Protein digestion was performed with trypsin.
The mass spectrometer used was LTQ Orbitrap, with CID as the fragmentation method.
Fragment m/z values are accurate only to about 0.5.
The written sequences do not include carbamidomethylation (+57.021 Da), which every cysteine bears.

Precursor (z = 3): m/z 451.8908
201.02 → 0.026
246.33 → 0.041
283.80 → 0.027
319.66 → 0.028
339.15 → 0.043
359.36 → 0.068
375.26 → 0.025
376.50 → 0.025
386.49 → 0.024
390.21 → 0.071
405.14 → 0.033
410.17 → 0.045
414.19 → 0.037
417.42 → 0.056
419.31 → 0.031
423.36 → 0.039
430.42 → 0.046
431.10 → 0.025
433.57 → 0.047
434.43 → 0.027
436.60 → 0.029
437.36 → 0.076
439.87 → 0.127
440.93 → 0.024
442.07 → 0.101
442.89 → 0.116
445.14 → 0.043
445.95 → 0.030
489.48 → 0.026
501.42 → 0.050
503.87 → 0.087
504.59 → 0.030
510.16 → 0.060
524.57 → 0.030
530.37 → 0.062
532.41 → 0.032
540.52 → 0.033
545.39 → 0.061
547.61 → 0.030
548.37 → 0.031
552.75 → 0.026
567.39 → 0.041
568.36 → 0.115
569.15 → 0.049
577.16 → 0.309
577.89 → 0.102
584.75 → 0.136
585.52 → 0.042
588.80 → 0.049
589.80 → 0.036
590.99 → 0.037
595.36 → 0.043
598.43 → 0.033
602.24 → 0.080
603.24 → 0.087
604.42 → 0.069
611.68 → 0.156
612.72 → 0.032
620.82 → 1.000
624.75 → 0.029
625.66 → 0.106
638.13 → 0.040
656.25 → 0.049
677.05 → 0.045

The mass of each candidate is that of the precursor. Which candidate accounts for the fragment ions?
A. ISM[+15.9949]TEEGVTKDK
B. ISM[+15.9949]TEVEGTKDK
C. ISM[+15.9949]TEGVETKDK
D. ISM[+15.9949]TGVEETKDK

Select B (ISM[+15.9949]TEVEGTKDK). Matched b and y ion counts: 8 for A, 11 for B, 8 for C and 8 for D.

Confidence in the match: 99%
Ions assigned: 390.21 [y3], 503.87 [y9 2+], 548.37 [y5], 568.36 [y10-H2O 2+], 577.16 [y10 2+], 620.82 [y11 2+]